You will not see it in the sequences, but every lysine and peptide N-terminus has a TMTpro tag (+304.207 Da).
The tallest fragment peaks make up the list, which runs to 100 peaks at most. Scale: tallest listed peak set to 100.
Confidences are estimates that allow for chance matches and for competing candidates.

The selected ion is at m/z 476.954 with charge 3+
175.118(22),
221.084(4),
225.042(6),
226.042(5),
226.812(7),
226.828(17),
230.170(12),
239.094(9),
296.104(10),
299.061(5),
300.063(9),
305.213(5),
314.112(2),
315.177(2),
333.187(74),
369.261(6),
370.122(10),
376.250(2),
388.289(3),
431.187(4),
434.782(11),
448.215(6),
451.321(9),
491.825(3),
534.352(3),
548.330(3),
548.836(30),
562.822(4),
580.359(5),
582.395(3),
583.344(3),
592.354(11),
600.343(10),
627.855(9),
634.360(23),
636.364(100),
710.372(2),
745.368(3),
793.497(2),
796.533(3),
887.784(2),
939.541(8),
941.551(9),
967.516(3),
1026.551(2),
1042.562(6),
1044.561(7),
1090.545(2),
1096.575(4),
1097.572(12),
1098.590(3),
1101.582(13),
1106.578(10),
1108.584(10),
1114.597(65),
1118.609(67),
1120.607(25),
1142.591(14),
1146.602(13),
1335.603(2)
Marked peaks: 175.12: y1 | 333.19: y3 | 448.22: y4 | 369.26: b1^2 | 434.78: b2^2 | 548.84: b4^2 | 592.35: b5^2 | 315.18: y3-H2O | 431.19: y4-NH3 | 583.34: b5-H2O^2 | 305.21: whole tag
Likeliest peptide: KMLDSAR (98%)
Mods: only the fixed ones | Chemical formula: C49[13C]14H111N13[15N]4O17S | Calculated mass: 1427.8416 Da | Share of listed intensity explained: 24% | Bond coverage: 6 of 6 | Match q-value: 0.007 | Source protein: Putative CarD-like transcriptional regulator (Bd2320, Q6MKR5) | Residues: 128-134 | Protein's organism: Bdellovibrio bacteriovorus | Precursor neutral mass: 1427.840 Da

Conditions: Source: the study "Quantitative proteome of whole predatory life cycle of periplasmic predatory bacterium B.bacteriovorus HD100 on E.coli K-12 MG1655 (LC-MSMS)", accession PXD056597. The sample material stems from Bdellovibrio bacteriovorus HD100. Experimental condition: strain: HD100 and K-12 MG1655; material: cell pellet; genotype: wild type; medium: Ca/HEPES buffer. Protease: trypsin. The instrument was Orbitrap Fusion Lumos.